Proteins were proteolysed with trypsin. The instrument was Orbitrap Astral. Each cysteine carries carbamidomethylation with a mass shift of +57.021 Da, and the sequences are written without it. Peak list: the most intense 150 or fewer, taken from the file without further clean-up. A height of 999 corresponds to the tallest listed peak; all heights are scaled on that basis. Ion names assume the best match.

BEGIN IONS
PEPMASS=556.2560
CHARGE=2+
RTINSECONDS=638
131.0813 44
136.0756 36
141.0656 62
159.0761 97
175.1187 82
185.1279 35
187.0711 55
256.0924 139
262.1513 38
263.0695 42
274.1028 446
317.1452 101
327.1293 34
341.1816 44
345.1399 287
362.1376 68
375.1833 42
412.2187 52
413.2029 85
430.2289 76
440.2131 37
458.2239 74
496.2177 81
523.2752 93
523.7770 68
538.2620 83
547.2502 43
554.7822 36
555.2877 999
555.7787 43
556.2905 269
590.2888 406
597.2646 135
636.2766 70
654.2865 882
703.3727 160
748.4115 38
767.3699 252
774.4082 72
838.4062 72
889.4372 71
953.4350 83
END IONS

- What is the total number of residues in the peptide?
  11 residues long.

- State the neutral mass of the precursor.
  1110.497 Da, i.e. (m/z − 1.00728) × 2.

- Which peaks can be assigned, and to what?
  y1: 175.12
y2: 262.15
y4: 496.22
y5: 597.26
y6: 654.29
y7: 767.37
y8: 838.41
y9: 953.44
b2: 159.08
b3: 274.10
b4: 345.14
b5: 458.22
y6-CH4SO: 590.29
y6-H2O: 636.28
y7-CH4SO: 703.37
y7-H2O++: 375.18
y8-CH4SO: 774.41
y9-CH4SO: 889.44
b2-H2O: 141.07
b3-H2O: 256.09
b4-H2O: 327.13
b5-H2O: 440.21
a2: 131.08
a4: 317.15
a5: 430.23
parent-H2O++: 547.25
internal-AL: 185.13
internal-DA: 187.07

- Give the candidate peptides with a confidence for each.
  ASDALGTSM(+15.99)SR 0.99

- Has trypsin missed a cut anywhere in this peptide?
  Zero missed sites.

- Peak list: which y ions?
  y1, y2, y4, y5, y6, y7, y8 and y9.